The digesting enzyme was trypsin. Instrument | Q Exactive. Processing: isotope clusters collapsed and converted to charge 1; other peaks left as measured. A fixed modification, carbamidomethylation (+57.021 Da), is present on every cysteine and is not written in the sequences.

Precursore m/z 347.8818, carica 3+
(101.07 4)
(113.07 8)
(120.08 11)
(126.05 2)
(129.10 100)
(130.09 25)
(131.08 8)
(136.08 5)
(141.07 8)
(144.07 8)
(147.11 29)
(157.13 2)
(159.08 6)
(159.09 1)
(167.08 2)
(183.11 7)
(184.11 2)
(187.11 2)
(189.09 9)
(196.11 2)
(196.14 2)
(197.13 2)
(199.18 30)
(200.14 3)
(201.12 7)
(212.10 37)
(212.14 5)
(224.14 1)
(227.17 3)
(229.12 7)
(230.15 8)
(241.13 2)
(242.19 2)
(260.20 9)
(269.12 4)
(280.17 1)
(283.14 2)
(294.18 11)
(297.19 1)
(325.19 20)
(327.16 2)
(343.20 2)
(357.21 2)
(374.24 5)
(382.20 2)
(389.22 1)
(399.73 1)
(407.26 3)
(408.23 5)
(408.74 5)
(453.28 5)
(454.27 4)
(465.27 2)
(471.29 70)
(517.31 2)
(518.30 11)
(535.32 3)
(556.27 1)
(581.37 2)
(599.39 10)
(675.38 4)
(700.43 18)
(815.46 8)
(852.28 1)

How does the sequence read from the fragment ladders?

From precursor m/z 347.8818 and charge 3+, the neutral mass comes to 1040.624 Da.

The y ladder begins at 19.018 (water plus a proton) and is read from the C-terminus:
y1 147.11: +128.09 = K
y2 260.20: +113.09 = L/I
y3 374.24: +114.04 = N
y4 471.29: +97.05 = P
y5 599.39: +128.10 = K
y6 700.43: +101.04 = T
y7 815.46: +115.03 = D
Remainder from the last y ion to MH+: 226.17 = tentatively L/I + L/I

The steps fix [226.17 Da]DTKPNLK, where a mass stands for residues that they leave open. Each L may be isoleucine.

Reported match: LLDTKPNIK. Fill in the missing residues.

226.17 = LL (calculated 226.168)
Whole peptide: calculated 1040.623 Da, measured 1040.624.

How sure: 99%
Peak annotations: 129.10 = y1-H2O+, 471.29 = y4+, 199.18 = a2+, 147.11 = y1+, 130.09 = y1-NH3+, 325.19 = internal PNI, 700.43 = y6+, 599.39 = y5+, 260.20 = y2+, 815.46 = y7+, 374.24 = y3+, 453.28 = y4-H2O+, 408.74 = y7++ isotope, 408.23 = y7++, 454.27 = y4-NH3+, 227.17 = b2+, 357.21 = y3-NH3+, 242.19 = y2-H2O+